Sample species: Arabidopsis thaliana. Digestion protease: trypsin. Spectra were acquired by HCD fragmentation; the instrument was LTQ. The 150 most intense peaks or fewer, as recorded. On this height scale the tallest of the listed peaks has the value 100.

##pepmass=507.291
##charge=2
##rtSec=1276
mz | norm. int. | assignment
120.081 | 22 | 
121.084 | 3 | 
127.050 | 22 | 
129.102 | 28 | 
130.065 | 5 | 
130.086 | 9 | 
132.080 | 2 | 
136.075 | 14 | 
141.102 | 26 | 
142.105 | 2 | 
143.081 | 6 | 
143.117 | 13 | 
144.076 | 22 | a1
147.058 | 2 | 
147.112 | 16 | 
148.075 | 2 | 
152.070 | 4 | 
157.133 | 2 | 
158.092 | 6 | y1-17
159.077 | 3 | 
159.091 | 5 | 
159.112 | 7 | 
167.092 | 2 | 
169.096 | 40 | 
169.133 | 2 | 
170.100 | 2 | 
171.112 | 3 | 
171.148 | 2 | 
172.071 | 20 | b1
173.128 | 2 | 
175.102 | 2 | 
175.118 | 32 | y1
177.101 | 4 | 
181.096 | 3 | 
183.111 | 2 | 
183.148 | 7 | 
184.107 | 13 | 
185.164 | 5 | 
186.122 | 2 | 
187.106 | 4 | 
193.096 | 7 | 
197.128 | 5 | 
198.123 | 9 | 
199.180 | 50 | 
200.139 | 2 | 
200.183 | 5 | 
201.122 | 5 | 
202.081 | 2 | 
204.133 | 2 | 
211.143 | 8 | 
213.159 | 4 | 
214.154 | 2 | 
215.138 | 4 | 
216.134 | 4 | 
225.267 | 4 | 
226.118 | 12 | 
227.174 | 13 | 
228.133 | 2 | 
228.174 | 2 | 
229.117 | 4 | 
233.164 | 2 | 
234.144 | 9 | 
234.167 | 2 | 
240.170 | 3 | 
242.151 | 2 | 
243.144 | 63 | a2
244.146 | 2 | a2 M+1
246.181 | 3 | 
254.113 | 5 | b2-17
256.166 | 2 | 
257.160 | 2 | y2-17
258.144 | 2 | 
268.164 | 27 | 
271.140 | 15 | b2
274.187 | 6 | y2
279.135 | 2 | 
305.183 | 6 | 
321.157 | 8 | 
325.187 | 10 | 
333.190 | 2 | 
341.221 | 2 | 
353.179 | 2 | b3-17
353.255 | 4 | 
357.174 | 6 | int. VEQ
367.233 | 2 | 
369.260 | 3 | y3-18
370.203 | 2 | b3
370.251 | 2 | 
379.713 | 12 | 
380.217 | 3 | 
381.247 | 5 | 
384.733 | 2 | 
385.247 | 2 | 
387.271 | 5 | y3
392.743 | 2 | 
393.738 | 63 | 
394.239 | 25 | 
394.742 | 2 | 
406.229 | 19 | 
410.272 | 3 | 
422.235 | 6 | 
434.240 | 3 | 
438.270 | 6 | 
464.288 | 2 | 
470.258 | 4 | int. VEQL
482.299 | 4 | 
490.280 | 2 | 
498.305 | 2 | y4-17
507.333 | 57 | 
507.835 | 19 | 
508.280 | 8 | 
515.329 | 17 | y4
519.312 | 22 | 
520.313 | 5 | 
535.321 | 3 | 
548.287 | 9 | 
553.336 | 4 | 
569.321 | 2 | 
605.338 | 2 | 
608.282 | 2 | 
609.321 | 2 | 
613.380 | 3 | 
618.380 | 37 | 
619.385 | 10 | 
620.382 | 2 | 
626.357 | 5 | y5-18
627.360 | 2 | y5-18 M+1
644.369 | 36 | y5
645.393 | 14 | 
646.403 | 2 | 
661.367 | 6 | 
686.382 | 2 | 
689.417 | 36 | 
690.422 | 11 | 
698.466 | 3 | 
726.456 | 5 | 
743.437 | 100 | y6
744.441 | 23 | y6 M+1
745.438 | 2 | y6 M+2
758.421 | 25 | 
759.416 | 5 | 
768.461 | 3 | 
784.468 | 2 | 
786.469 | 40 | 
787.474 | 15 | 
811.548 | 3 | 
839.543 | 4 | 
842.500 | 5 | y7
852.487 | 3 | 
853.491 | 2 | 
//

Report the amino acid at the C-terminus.
Arginine, written R.

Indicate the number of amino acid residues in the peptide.
A total of 8 residues.

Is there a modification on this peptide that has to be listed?
Yes. To be listed: carbamidomethylation on the N-terminus.

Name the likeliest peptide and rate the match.
1) (+57.02)-NVVEQLVR, probability 85%

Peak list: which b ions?
b1, b2 and b3.

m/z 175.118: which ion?
Ion: y1. m/z: 175.118. Corresponds to the last residue (R), charge 1+.

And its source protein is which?
Glycolate oxidase 1 (GLO1, Q9LRR9), residues 135 to 142; the same sequence is also encoded elsewhere (other genes: 4).

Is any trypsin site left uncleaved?
Zero missed sites.